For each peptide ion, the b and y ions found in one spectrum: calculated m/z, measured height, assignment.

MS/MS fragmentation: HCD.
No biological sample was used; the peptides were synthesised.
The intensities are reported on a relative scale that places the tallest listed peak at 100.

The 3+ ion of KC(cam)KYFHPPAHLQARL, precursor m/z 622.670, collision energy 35
132.102 6 y1
288.203 2 y2
289.133 15 b2
359.240 2 y3
369.224 12 y6++
404.743 5 y7++
417.228 3 b3
432.713 7 b6++
453.269 25 y8++
481.239 5 b7++
487.299 13 y4
501.796 100 y9++
565.284 2 b9++
570.325 5 y10++
600.383 13 y5
633.814 4 b10++
643.859 1 y11++
725.391 8 y12++
727.360 3 b5
789.439 9 y13++
808.479 11 y7
864.419 19 b6
905.532 32 y8
1002.584 49 y9
1139.643 4 y10

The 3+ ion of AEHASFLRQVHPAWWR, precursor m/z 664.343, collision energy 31
175.119 50 y1
201.087 61 b2
338.146 29 b3
361.198 6 y2
409.183 11 b4
426.717 9 y6++
520.767 9 b9++
547.278 10 y3
618.315 15 y4
638.831 13 b11++
674.873 6 y10++
715.367 56 y5
722.876 6 b13++
748.407 17 y11++
791.923 72 y12++
827.442 100 y13++
852.426 17 y6
895.971 30 y14++
1040.527 10 b9
1139.596 8 b10

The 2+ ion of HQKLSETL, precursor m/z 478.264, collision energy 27
132.102 39 y1
233.150 88 y2
266.125 45 b2
297.672 4 b5++
362.192 22 y3
362.193 22 b6++
394.220 12 b3
412.717 100 b7++
507.304 16 b4
594.336 16 b5
690.403 38 y6
723.378 61 b6
818.462 48 y7
824.426 27 b7

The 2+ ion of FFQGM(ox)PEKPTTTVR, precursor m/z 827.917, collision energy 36
175.119 15 y1
295.144 12 b2
423.203 7 b3
480.224 8 b4
514.790 10 y9++
674.383 57 y6
680.848 2 y12++
802.478 23 y7
931.521 4 y8
1028.573 100 y9
1232.630 8 y11

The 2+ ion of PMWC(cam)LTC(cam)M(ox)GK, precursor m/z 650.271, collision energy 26
147.113 7 y1
204.134 7 y2
229.101 64 b2
351.170 7 y3
415.180 24 b3
511.200 16 y4
536.225 25 y8++
575.211 13 b4
601.745 10 y9++
612.248 35 y5
688.295 9 b5
725.332 33 y6
789.342 5 b6
885.363 62 y7
1071.442 100 y8
1202.483 19 y9